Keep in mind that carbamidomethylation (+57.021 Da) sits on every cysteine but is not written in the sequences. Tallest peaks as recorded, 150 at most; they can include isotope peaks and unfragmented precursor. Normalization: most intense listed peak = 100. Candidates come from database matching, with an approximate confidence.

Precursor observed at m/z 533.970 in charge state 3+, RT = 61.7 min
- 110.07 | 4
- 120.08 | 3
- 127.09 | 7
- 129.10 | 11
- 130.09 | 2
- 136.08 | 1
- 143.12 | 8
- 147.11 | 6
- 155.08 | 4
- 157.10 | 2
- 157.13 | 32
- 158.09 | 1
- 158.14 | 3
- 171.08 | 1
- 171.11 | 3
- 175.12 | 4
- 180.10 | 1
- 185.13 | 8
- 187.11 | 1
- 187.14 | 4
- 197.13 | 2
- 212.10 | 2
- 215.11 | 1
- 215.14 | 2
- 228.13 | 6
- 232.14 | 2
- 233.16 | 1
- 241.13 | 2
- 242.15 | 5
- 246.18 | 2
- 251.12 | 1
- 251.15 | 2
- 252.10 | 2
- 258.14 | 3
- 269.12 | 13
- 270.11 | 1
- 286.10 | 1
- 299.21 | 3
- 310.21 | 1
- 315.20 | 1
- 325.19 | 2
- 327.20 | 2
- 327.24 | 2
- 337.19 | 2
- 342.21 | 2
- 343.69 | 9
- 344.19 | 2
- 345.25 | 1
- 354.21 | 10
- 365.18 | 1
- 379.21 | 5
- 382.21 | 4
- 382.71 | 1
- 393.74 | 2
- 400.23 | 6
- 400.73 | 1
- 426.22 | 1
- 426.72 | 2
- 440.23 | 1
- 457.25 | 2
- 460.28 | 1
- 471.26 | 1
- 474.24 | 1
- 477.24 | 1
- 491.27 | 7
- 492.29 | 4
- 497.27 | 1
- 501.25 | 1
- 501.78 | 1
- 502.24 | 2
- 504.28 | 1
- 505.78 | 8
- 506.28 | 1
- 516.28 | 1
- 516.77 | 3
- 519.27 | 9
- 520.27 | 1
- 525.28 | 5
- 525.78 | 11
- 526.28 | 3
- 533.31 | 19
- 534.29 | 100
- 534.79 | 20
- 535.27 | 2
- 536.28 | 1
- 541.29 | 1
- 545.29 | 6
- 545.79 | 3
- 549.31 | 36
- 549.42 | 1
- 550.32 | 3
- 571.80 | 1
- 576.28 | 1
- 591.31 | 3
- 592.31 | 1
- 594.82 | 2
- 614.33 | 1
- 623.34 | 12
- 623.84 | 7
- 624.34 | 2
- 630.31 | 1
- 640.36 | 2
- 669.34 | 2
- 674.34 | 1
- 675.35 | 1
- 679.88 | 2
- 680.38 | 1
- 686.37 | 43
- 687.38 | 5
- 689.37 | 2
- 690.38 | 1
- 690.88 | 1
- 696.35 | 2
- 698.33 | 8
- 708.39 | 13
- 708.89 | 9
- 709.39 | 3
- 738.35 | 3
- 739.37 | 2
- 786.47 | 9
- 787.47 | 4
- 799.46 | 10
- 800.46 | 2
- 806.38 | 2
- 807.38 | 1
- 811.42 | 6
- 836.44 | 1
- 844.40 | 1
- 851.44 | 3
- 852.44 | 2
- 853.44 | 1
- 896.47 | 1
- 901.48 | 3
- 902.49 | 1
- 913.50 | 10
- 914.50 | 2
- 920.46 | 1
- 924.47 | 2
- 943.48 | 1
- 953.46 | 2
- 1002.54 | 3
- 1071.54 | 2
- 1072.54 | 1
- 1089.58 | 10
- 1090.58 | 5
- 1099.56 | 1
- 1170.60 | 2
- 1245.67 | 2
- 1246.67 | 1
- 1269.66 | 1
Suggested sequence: AIGIGVSTDPTKDVVK
Assignment confidence: firm, 99%
Close rivals: nothing close
Calculated monoisotopic mass: 1598.8879 Da
Share of listed intensity explained: 26%
Cleavages seen: 11 of 15
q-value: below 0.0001
Peak annotations: 129.10 y1-H2O; 130.09 y1-NH3; 147.11 y1; 157.13 a2; 158.14 a2 isotope; 185.13 b2; 228.13 internal GIG; 242.15 b3; 246.18 y2; 327.20 internal PTK; 327.24 y3-H2O; 345.25 y3; 393.74 y7 2+; 460.28 y4; 501.78 y9 2+; 536.28 y10-H2O 2+; 541.29 internal PTKDV; 545.29 y10 2+; 545.79 y10 2+ isotope; 594.82 y11 2+; 614.33 y12-H2O 2+; 623.34 y12 2+; 623.84 y12 2+ isotope; 624.34 y12 2+ 2nd isotope; 640.36 internal PTKDVV; 669.34 b14-NH3 2+; 679.88 y13 2+; 708.39 y14 2+; 708.89 y14 2+ isotope; 709.39 y14 2+ 2nd isotope; 786.47 y7; 1002.54 y9; 1089.58 y10; 1090.58 y10 isotope; 1245.67 y12; 1246.67 y12 isotope

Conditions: Proteolytic enzyme: trypsin. The spectra come from Orbitrap Exploris 480, and fragmentation was by HCD.